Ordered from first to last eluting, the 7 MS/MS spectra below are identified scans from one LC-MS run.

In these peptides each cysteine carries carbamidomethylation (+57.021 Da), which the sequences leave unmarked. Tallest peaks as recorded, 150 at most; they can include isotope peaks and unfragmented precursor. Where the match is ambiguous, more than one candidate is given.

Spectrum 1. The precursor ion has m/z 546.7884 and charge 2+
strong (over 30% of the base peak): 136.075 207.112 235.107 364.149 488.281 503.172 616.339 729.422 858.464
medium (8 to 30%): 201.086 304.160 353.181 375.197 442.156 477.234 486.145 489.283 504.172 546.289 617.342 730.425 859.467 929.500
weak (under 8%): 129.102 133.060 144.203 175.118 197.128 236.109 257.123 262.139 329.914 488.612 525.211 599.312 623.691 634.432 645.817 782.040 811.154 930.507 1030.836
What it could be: {"YAELQLAER": 0.99}
PTMs: none; Theoretical neutral mass: 1091.5611 Da; Mass error: +1.0 ppm; Explained intensity: 76%; Protein's organism: Mycolicibacterium smegmatis
Fragment assignments: 136.08 Y immonium, 175.12 y1, 201.09 int. AE, 207.11 a2, 235.11 b2, 236.11 b2 13C, 304.16 y2, 364.15 b3, 375.20 y3, 477.23 b4, 488.28 y4, 489.28 y4 13C, 599.31 y5-NH3, 616.34 y5, 617.34 y5 13C, 729.42 y6, 730.43 y6 13C, 858.46 y7, 859.47 y7 13C, 929.50 y8, 930.51 y8 13C

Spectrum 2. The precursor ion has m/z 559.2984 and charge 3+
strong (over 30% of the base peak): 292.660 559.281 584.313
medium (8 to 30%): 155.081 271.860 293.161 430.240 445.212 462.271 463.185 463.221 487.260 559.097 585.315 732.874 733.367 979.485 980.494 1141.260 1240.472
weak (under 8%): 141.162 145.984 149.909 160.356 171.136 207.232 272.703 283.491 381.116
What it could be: {"KVYAPFESGLPGPTGR": 0.90}
PTMs: none; Theoretical neutral mass: 1674.8730 Da; Mass error: +0.2 ppm; Explained intensity: 53%; Protein's organism: Mycolicibacterium smegmatis
Fragment assignments: 155.08 int. PG, 292.66 y6 2+, 293.16 y6 2+ 13C, 430.24 y4, 462.27 b4, 487.26 y5, 584.31 y6, 585.32 y6 13C, 979.49 b9, 980.49 b9 13C

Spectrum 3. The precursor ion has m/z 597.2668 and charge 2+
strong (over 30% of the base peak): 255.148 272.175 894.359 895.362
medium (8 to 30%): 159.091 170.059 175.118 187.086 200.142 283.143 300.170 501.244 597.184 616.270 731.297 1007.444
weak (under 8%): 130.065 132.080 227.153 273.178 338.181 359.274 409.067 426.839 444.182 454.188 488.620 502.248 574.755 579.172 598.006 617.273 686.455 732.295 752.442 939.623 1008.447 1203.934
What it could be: {"WIYDDYYR": 0.99}
PTMs: none; Theoretical neutral mass: 1192.5189 Da; Mass error: +0.1 ppm; Explained intensity: 71%; Protein's organism: Mycolicibacterium smegmatis
Fragment assignments: 159.09 W immonium, 175.12 y1, 272.18 a2, 273.18 a2 13C, 300.17 b2, 338.18 y2, 501.24 y3, 502.25 y3 13C, 616.27 y4, 617.27 y4 13C, 731.30 y5, 732.30 y5 13C, 894.36 y6, 895.36 y6 13C, 1007.44 y7, 1008.45 y7 13C

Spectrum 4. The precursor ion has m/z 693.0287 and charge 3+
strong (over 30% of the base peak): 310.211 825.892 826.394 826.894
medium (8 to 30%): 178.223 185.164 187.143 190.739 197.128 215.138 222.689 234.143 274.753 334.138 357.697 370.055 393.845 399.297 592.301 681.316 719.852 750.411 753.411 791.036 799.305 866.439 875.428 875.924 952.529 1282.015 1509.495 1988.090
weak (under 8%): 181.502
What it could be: {"ITIVPDDGGEEVVYDKLSK": 0.90}
PTMs: none; Theoretical neutral mass: 2076.0627 Da; Mass error: +0.8 ppm; Explained intensity: 65%; Protein's organism: Mycolicibacterium smegmatis
Fragment assignments: 187.14 a2, 197.13 b2-H2O, 215.14 b2, 234.14 y2, 310.21 b3-H2O, 719.85 y13 2+, 753.41 y6, 825.89 y15 2+, 826.39 y15 2+ 13C, 826.89 y15 2+ 13C2, 875.43 y16 2+, 875.92 y16 2+ 13C

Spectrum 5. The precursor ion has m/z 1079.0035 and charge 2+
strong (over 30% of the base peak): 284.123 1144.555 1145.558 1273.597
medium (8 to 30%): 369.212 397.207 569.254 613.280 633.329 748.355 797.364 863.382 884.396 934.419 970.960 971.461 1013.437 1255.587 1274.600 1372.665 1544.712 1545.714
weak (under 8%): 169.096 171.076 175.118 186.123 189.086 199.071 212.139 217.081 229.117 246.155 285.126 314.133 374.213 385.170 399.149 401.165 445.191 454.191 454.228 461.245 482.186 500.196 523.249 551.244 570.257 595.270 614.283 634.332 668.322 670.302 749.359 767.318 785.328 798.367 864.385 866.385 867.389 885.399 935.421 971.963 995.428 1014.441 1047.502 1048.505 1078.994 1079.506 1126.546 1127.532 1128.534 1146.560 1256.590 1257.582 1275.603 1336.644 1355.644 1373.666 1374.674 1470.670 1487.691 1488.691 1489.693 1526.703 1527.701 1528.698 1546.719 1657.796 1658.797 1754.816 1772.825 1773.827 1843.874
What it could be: {"TDPADLGDVEPLADDTASQAR": 0.99}
PTMs: none; Theoretical neutral mass: 2155.9869 Da; Mass error: +2.6 ppm; Explained intensity: 94%; Protein's organism: Mycolicibacterium smegmatis
Fragment assignments: 169.10 int. PA, 175.12 y1, 189.09 a2, 199.07 b2-H2O, 217.08 b2, 229.12 int. DL, 246.16 y2, 284.12 int. DPA, 285.13 int. DPA 13C, 314.13 b3, 374.21 y3, 385.17 b4, 397.21 int. PADL, 399.15 int. DPAD, 401.17 int. DLGD, 454.23 int. PADLG, 461.25 y4, 482.19 b5-H2O, 500.20 b5, 569.25 int. PADLGD, 570.26 int. PADLGD 13C, 595.27 b6-H2O, 613.28 b6, 614.28 b6 13C, 633.33 y6, 634.33 y6 13C, 670.30 b7, 748.36 y7, 749.36 y7 13C, 767.32 b8-H2O, 785.33 b8, 863.38 y8, 864.39 y8 13C, 866.39 b9-H2O, 867.39 b9-H2O 13C, 884.40 b9, 885.40 b9 13C, 934.42 y9, 935.42 y9 13C, 970.96 y19 2+, 971.46 y19 2+ 13C, 971.96 y19 2+ 13C2, 995.43 b10-H2O, 1013.44 b10, 1014.44 b10 13C, 1047.50 y10, 1048.51 y10 13C, 1078.99 parent 2+, 1126.55 y11-H2O, 1127.53 y11-NH3, 1128.53 y11-NH3 13C, 1144.56 y11, 1145.56 y11 13C, 1146.56 y11 13C2, 1255.59 y12-H2O, 1256.59 y12-H2O 13C, 1257.58 y12-H2O 13C2, 1273.60 y12, 1274.60 y12 13C, 1275.60 y12 13C2, 1355.64 y13-NH3, 1372.67 y13, 1373.67 y13 13C, 1374.67 y13 13C2, 1470.67 y14-NH3, 1487.69 y14, 1488.69 y14 13C, 1489.69 y14 13C2, 1526.70 y15-H2O, 1527.70 y15-H2O 13C, 1528.70 y15-H2O 13C2, 1544.71 y15, 1545.71 y15 13C, 1546.72 y15 13C2, 1657.80 y16, 1658.80 y16 13C, 1754.82 y17-H2O, 1772.83 y17, 1773.83 y17 13C, 1843.87 y18

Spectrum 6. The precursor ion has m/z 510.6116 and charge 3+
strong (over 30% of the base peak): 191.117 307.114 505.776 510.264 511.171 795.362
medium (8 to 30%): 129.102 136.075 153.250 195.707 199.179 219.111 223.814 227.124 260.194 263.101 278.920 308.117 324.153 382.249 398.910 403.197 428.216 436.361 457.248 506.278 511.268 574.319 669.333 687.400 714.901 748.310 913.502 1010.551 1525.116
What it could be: {"AFTTVPPELADQLK": 0.90}
PTMs: none; Theoretical neutral mass: 1528.8137 Da; Mass error: -0.5 ppm; Explained intensity: 35%; Protein's organism: Mycolicibacterium smegmatis
Fragment assignments: 129.10 y1-H2O, 191.12 a2, 219.11 b2, 260.19 y2, 324.15 int. PPE, 403.20 b4-H2O, 457.25 y8 2+, 505.78 y9 2+, 506.28 y9 2+ 13C, 574.32 y5, 687.40 y6, 913.50 y8, 1010.55 y9

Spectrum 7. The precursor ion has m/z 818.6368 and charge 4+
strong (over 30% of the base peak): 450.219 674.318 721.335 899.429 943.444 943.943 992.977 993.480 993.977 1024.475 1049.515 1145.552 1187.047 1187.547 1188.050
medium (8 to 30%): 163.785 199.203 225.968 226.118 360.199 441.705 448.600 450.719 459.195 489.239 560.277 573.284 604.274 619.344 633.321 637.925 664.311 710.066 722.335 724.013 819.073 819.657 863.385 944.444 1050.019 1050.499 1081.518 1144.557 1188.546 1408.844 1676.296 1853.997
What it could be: {"GTRDFSSTMQLVAGRYDVLCDPQNAEQGR": 0.90}
PTMs: only the fixed ones; Theoretical neutral mass: 3270.5146 Da; Mass error: +1.1 ppm; Explained intensity: 65%
Fragment assignments: 226.12 int. PQ, 360.20 y3, 441.71 y8-NH3 2+, 450.22 y8 2+, 450.72 y8 2+ 13C, 489.24 y4, 560.28 y5, 604.27 b11-NH3 2+, 674.32 y6, 899.43 y8, 943.44 b17 2+, 943.94 b17 2+ 13C, 944.44 b17 2+ 13C2, 992.98 b18 2+, 993.48 b18 2+ 13C, 993.98 b18 2+ 13C2, 1024.48 y18 2+, 1049.52 b19 2+, 1050.02 b19 2+ 13C, 1187.05 b21 2+, 1187.55 b21 2+ 13C, 1188.05 b21 2+ 13C2, 1188.55 b21 2+ 13C3

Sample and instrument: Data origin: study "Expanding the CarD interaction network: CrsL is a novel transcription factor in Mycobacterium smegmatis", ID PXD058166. Organism(s): Mycolicibacterium smegmatis. Experimental condition: material: cells; genotype: CarD-FLAG; treatment: anhydrotetracycline induction; dose: 1 ng/mL anhydrotetracycline; time: stationary phase (24 h); medium: Middlebrook 7H9 with 0.2% glycerol and 0.05% Tween 80; extract: anti-FLAG immunoprecipitation eluate. Protease for the digest: trypsin. Fragment spectra were generated by HCD and measured on Orbitrap Fusion Lumos.